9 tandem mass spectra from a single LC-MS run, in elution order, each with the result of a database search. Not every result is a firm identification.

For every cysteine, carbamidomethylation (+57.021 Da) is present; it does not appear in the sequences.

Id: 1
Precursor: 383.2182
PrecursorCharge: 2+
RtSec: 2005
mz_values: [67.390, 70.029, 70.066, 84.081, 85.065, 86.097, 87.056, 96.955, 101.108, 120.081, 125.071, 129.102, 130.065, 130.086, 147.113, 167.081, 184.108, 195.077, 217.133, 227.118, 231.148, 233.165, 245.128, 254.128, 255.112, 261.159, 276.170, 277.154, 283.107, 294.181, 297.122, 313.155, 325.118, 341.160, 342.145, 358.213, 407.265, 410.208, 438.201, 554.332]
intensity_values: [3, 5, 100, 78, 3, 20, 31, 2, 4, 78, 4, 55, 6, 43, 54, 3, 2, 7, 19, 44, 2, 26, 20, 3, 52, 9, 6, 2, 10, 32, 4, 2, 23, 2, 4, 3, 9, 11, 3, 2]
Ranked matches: unknown

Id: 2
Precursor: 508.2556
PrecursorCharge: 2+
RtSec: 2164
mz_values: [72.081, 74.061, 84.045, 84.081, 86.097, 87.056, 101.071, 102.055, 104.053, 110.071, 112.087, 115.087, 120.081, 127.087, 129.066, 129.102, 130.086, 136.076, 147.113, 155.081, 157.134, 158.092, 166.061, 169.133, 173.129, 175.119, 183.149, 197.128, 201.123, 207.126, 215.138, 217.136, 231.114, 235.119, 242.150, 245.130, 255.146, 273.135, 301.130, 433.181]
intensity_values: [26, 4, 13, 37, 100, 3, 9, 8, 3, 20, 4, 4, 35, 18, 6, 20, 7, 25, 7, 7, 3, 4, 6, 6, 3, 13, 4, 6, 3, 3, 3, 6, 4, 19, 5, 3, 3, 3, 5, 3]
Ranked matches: no reliable match

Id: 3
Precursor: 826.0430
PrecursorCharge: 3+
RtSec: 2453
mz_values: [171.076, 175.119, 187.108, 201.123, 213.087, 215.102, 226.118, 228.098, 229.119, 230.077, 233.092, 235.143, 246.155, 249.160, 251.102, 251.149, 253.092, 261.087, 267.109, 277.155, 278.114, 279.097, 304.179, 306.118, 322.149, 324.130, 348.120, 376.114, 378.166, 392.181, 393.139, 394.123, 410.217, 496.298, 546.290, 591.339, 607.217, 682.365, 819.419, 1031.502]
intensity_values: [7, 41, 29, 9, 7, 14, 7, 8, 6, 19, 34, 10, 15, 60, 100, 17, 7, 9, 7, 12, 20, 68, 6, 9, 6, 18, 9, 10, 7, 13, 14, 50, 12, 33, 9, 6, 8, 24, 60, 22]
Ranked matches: unassigned

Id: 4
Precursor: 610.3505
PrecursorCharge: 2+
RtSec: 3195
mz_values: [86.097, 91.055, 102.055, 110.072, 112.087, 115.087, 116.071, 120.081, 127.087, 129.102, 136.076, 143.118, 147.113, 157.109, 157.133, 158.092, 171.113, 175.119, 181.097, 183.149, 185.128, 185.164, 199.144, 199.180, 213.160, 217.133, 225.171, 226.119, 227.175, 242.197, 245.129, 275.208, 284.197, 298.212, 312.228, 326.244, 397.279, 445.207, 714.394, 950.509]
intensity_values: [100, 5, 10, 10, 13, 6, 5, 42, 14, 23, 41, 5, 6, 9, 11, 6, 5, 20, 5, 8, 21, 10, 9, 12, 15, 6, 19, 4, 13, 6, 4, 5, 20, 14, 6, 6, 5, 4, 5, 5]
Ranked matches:
1. RIPFAELFAR	90%
Interpreted peaks: 86.10 (Imm-L/I) | 120.08 (Imm-F) | 175.12 (y1) | 112.09 (Imm-R-NH3) | 102.06 (Imm-E) | 157.11 (y1-H2O) | 158.09 (y1-NH3) | 242.20 (a2) | 714.39 (b6) | 950.51 (y8) | 445.21 (int PFAE)

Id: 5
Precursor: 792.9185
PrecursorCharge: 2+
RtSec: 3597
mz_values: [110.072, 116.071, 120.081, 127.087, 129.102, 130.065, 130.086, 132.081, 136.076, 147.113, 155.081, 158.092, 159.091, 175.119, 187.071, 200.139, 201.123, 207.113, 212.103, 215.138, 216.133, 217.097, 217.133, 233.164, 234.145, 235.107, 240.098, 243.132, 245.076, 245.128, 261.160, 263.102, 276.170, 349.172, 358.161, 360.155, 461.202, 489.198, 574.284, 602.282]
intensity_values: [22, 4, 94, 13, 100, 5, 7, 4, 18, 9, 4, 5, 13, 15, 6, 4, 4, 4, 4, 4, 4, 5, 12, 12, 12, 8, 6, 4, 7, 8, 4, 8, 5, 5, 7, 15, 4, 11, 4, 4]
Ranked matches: no peptide assigned

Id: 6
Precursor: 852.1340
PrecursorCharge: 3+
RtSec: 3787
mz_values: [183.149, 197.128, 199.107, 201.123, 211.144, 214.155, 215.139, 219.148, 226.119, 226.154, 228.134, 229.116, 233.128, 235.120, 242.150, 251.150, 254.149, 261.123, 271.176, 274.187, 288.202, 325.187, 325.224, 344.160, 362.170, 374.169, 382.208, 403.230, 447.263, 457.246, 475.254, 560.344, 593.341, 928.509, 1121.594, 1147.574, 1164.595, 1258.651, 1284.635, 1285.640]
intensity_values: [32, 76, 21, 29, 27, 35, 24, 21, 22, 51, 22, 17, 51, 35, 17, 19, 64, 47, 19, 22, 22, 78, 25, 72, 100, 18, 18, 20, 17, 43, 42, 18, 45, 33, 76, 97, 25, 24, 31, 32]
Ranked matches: unknown

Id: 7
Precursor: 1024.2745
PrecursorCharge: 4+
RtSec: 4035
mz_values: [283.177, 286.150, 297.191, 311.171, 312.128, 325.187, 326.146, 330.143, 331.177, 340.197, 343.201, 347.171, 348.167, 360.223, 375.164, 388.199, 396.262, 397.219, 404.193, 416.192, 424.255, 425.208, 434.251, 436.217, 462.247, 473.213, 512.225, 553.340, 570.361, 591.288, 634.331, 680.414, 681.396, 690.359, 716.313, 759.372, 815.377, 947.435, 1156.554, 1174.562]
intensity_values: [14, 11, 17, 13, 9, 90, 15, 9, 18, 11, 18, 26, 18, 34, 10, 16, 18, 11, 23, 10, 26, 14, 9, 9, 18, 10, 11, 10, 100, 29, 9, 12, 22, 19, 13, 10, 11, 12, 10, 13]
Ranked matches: no confident match

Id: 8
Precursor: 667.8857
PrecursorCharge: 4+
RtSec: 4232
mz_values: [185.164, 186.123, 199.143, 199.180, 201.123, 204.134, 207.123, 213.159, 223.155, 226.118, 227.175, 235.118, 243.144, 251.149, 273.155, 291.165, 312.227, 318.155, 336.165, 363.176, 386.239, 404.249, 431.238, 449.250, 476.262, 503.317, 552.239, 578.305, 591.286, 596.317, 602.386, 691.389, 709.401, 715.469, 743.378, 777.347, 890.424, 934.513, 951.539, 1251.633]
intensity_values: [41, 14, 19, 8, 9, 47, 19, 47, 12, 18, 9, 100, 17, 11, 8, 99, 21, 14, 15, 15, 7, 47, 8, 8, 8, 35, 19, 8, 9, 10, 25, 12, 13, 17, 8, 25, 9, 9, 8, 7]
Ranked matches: unassigned

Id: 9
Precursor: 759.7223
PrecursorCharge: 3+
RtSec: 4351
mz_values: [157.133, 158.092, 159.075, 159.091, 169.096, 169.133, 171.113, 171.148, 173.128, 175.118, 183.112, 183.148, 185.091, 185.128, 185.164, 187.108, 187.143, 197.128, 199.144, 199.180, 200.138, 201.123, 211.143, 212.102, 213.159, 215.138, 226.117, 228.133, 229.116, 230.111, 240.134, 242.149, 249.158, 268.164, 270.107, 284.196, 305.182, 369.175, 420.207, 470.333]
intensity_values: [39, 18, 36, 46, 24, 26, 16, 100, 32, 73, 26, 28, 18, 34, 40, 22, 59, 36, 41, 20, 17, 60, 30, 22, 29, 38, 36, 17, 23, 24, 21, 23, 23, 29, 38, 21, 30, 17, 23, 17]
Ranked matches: no confident match

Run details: The enzyme used for digestion was trypsin. Fragmentation: HCD.